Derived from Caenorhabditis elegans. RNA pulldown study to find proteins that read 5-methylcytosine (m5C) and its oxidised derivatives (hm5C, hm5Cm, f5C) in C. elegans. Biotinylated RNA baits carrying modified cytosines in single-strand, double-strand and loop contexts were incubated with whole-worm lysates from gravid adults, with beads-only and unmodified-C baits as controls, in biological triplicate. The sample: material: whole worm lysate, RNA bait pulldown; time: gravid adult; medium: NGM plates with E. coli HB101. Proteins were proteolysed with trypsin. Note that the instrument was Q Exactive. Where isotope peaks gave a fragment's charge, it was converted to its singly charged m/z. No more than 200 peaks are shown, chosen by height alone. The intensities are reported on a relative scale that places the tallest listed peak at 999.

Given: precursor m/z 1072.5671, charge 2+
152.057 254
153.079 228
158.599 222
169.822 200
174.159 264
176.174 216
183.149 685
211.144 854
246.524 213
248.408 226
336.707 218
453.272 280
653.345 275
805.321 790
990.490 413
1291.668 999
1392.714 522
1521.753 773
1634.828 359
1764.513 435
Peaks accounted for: y9 at 990.490 | y12 +STL at 1291.668 | y13 +T at 1392.714 | y14 +E at 1521.753 | y15 +I at 1634.828 | internal-PIIE at 453.272
Best candidate: EGIPIIETSTLTQEGVMGLR
P(correct): 90%
Modified residues: none
Monoisotopic mass: 2143.1195 Da
Explained intensity: 40%
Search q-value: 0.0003
Organism: Caenorhabditis elegans
Neutral mass: 2143.120 Da
Order not fixed by the main ion series: E1-I5, S9-L11, T12-R20